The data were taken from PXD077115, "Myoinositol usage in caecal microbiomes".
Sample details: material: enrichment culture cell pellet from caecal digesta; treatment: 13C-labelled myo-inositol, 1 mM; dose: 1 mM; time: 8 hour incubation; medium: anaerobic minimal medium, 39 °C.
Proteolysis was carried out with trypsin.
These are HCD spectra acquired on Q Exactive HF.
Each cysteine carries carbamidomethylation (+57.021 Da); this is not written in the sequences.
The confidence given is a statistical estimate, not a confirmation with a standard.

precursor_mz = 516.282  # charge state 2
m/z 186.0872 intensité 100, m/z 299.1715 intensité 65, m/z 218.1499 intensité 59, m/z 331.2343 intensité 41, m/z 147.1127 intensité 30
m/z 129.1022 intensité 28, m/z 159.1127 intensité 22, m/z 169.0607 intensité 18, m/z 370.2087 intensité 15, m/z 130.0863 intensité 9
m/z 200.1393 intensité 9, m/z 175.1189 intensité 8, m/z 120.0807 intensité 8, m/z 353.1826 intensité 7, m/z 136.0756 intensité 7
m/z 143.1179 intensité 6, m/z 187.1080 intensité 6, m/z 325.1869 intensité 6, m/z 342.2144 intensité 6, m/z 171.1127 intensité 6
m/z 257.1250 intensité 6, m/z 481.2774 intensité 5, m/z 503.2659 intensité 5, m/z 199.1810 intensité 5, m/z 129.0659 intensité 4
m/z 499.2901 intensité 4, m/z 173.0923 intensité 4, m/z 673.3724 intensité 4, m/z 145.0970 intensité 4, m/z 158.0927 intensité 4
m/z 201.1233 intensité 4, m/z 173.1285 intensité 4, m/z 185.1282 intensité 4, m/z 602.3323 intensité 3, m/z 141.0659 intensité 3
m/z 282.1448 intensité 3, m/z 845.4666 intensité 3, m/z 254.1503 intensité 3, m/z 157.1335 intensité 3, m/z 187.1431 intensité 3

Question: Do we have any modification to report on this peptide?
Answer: No modifications to list.

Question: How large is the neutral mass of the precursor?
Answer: 1030.549 Da, the result of (m/z minus 1.00728) times 2.

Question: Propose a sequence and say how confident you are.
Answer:
- SVTAAVGPMAK [near certain]

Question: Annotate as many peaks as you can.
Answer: {"147.1127": "y1", "218.1499": "y2", "503.2659": "y5", "602.3323": "y6", "673.3724": "y7", "845.4666": "y9", "187.1080": "b2", "129.1022": "y1-H2O", "130.0863": "y1-NH3", "200.1393": "y2-H2O", "201.1233": "y2-NH3", "159.1127": "a2", "254.1503": "int(VGP)", "299.1715": "int(AAVG)", "325.1869": "int(AVGP)"}

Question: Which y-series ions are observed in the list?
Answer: y1, y2, y5, y6, y7 and y9.

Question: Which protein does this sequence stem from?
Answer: Fatty-acid amide hydrolase 1 (FAAH, A0A8V1A9I7), residues 272 to 282.

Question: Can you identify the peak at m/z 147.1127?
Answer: Assignment for m/z 147.1127: y1, i.e. the last residue (K), charge 1+.

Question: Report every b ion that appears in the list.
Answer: b2.